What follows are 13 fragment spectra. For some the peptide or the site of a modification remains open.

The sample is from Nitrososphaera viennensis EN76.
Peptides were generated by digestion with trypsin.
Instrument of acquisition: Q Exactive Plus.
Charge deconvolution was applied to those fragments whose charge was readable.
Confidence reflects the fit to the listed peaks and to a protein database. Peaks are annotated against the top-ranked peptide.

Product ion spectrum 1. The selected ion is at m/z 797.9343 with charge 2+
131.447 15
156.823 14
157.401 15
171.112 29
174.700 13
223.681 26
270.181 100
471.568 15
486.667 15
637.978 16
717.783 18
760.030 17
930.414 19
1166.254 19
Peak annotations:
- 171.112: b2+
- 270.181: b3+
Shortlist:
1) GIVLDKEVVHGGM[Oxidation]PK 0.60

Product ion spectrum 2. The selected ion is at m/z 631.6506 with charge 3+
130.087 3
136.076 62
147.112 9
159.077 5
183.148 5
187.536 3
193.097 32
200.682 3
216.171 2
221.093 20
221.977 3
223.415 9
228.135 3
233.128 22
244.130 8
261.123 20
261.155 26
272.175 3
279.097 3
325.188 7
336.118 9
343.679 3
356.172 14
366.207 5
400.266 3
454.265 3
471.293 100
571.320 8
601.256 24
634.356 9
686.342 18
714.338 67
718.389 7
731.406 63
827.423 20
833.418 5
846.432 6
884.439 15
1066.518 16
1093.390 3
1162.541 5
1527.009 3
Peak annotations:
- 147.112: y1+
- 261.155: y2+
- 471.293: y4+
- 634.356: y5+
- 731.406: y6+
- 366.207: y6++
- 846.432: y7+
- 1066.518: y9+
- 356.172: b3+
- 601.256: b5+
- 714.338: b6+
- 827.423: b7+
- 884.439: b8+
- 1162.541: b10+
- 130.087: y1-NH3+
- 244.130: y2-NH3+
- 454.265: y4-NH3+
- 686.342: a6+
- 193.097: internal GY-CO
- 221.093: internal GY
- 228.135: internal NL
- 233.128: internal PY-CO
- 261.123: internal PY
- 279.097: internal YD
- 325.188: internal PIN
- 336.118: internal GYD
- 136.076: immonium Y
Shortlist:
1) AFHMNLIGYDPYPINK 0.99

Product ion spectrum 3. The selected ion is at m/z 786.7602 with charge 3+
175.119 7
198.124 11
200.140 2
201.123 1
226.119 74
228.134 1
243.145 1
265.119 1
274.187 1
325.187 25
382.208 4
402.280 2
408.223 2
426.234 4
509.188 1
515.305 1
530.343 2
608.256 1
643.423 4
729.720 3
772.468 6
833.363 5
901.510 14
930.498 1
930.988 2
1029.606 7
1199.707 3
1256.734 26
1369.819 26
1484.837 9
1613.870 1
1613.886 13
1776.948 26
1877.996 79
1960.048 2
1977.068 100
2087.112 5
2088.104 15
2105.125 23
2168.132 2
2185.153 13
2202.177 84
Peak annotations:
- 175.119: y1+
- 274.187: y2+
- 402.280: y3+
- 530.343: y4+
- 643.423: y5+
- 772.468: y6+
- 901.510: y7+
- 1029.606: y8+
- 515.305: y8++
- 1199.707: y10+
- 1256.734: y11+
- 1369.819: y12+
- 1484.837: y13+
- 1613.886: y14+
- 1776.948: y15+
- 1877.996: y16+
- 1977.068: y17+
- 2105.125: y18+
- 2202.177: y19+
- 382.208: b4+
- 930.498: y16-H2O++
- 930.988: y16-NH3++
- 1960.048: y17-NH3+
- 2087.112: y18-H2O+
- 2088.104: y18-NH3+
- 2185.153: y19-NH3+
- 198.124: internal PQ-CO
- 200.140: internal QV-CO
- 201.123: internal VT
- 226.119: internal PQ
- 228.134: internal QV
- 265.119: internal TY
- 325.187: internal VPQ
- 426.234: internal PQVT
- 509.188: internal TYED
Shortlist:
1) GVPQVTYEDIGGLKEEIQKVR 0.99

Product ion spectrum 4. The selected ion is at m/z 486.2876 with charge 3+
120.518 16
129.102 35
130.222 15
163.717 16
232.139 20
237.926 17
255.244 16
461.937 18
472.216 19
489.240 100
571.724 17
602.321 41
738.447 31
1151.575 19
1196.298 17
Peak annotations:
- 232.139: y2+
- 489.240: y4+
- 602.321: y5+
- 472.216: y4-NH3+
- 738.447: b7-H2O+
Shortlist:
1) KQVSLLSVLQEGR 0.90

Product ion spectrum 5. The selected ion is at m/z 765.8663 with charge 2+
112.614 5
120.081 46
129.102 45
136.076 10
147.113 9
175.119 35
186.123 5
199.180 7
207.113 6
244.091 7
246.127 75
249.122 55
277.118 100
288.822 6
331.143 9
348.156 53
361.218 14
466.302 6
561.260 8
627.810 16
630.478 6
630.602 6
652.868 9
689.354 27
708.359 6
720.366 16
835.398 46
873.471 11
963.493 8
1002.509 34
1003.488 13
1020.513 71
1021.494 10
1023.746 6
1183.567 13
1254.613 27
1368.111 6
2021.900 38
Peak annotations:
- 175.119: y1+
- 361.218: y3+
- 720.366: y6+
- 835.398: y7+
- 963.493: y8+
- 1020.513: y9+
- 1183.567: y10+
- 1254.613: y11+
- 627.810: y11++
- 277.118: b2+
- 348.156: b3+
- 1002.509: y9-H2O+
- 1003.488: y9-NH3+
- 249.122: a2+
- 186.123: internal GK
- 120.081: immonium F
- 136.076: immonium Y
Shortlist:
1) FEAYGKDIMDSVR 0.99

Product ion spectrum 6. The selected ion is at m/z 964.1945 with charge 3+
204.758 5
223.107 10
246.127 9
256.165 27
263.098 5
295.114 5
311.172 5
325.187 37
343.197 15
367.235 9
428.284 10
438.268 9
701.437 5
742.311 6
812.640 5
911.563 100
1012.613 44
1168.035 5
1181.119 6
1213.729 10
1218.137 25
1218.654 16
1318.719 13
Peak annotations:
- 701.437: y6+
- 911.563: y8+
- 1012.613: y9+
- 1218.137: y22++
- 256.165: b3+
- 343.197: b4+
- 1181.119: y21-NH3++
- 325.187: b4-H2O+
- 438.268: b5-H2O+
Shortlist:
1) ALASIGFLNEKDGQSFSITPLGELVRK 0.60

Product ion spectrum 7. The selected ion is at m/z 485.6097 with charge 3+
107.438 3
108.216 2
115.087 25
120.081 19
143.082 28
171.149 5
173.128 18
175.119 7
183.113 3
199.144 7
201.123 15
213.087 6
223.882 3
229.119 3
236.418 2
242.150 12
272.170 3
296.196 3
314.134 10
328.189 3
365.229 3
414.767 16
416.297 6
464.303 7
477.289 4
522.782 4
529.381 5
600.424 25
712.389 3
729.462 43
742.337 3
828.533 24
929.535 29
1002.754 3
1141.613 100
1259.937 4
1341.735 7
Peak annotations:
- 175.119: y1+
- 272.170: y2+
- 929.535: y8+
- 522.782: y9++
- 1141.613: y10+
- 1341.735: y12+
- 201.123: b2+
- 328.189: y5-NH3++
- 712.389: y6-NH3+
- 183.113: b2-H2O+
- 296.196: b3-H2O+
- 173.128: a2+
- 213.087: internal PD
- 314.134: internal PDT
Shortlist:
1) ISIPDTVGIMRPR 0.99

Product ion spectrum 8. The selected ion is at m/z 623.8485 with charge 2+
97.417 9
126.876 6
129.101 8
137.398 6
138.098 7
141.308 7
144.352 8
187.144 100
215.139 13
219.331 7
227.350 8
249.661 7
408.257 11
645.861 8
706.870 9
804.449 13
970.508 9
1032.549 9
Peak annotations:
- 804.449: y7+
- 1032.549: y9+
- 215.139: b2+
- 129.101: y1-H2O+
- 187.144: a2+
Shortlist:
1) TIEVDVVTDKK 0.60

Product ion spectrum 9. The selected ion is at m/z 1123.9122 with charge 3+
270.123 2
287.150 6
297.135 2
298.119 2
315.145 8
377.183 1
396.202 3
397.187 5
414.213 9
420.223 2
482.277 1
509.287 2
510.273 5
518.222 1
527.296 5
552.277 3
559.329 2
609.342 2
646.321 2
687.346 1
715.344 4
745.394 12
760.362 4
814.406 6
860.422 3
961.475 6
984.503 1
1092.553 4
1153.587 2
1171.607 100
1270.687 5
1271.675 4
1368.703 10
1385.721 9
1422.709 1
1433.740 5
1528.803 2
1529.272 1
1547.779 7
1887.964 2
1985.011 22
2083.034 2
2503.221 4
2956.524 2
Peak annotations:
- 559.329: y5+
- 745.394: y7+
- 860.422: y8+
- 961.475: y9+
- 1171.607: y11+
- 1433.740: y13+
- 1547.779: y14+
- 1887.964: y18+
- 1985.011: y19+
- 2956.524: y28+
- 315.145: b2+
- 414.213: b3+
- 527.296: b4+
- 1385.721: b12+
- 1153.587: y11-H2O+
- 984.503: y19-NH3++
- 297.135: b2-H2O+
- 298.119: b2-NH3+
- 396.202: b3-H2O+
- 397.187: b3-NH3+
- 509.287: b4-H2O+
- 510.273: b4-NH3+
- 609.342: b5-NH3+
- 1368.703: b12-NH3+
- 2083.034: b19-NH3+
- 287.150: a2+
- 377.183: internal VNY
- 518.222: internal PSGFE
- 552.277: internal PPGSVN
Shortlist:
1) QWVIVNKPSGFEPPGSVNYVPITDGEQAKGR 0.90

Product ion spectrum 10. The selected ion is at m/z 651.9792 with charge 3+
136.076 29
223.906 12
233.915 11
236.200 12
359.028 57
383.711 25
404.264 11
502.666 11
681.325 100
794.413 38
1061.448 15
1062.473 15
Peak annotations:
- 1061.448: y10+
- 681.325: b7+
- 794.413: b8+
- 136.076: immonium Y
Shortlist:
1) RMGHAGAIVYGNYGSADSK 0.60

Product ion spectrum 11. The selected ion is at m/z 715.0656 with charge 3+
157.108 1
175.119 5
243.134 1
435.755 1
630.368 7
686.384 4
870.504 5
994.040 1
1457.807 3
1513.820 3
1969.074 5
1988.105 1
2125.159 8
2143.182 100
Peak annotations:
- 175.119: y1+
- 630.368: y5+
- 1457.807: y14+
- 994.040: y19++
- 686.384: b6+
- 870.504: b8+
- 435.755: b8++
- 1513.820: b15+
- 1969.074: b19+
- 157.108: y1-H2O+
- 2143.182: precursor+
Shortlist:
1) RLTISDLAIASGLSDALRDR 0.90

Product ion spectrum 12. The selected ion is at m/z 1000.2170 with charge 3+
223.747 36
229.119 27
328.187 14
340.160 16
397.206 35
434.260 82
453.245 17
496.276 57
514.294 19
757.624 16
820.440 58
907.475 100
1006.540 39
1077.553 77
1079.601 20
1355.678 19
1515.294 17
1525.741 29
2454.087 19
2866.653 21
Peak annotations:
- 434.260: y4+
- 820.440: y8+
- 907.475: y9+
- 1006.540: y10+
- 1355.678: y13+
- 229.119: b2+
- 328.187: b3+
- 514.294: b5+
- 1079.601: b11+
- 397.206: b4-H2O+
- 496.276: b5-H2O+
- 340.160: internal PAGN
- 453.245: internal PAGNI
Shortlist:
1) EVVSVLPAGNIPALLGLDYAVSGESISTVK 0.90

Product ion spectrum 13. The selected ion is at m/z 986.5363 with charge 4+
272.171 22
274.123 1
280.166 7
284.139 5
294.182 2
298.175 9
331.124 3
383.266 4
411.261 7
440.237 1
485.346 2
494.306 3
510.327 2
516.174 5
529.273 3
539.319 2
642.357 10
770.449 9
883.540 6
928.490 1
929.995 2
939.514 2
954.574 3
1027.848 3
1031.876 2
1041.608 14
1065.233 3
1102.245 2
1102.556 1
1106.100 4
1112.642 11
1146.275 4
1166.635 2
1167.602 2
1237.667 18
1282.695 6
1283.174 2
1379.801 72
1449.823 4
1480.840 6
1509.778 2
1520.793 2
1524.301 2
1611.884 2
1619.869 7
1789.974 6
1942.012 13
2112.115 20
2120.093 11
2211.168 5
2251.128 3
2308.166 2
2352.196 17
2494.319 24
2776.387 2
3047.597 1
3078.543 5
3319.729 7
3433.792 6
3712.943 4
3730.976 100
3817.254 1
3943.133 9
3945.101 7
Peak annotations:
- 272.171: y2+
- 529.273: y4+
- 642.357: y5+
- 770.449: y6+
- 883.540: y7+
- 954.574: y8+
- 1041.608: y9+
- 1112.642: y10+
- 1379.801: y13+
- 1480.840: y14+
- 1611.884: y15+
- 1942.012: y19+
- 2112.115: y21+
- 2211.168: y22+
- 1106.100: y22++
- 2494.319: y24+
- 3433.792: y32+
- 3730.976: y35+
- 510.327: b5+
- 1449.823: b13+
- 1166.635: b22++
- 3712.943: y35-H2O+
- 3943.133: precursor+
- 280.166: internal PSL-H2O
- 284.139: internal PW
- 298.175: internal PSL
- 331.124: internal SGAD
- 411.261: internal PSLI
- 539.319: internal PSLIQ
Shortlist:
1) IVPSLIQTGKFQHPWVGISGADMTPGLASALKLQEPR 0.90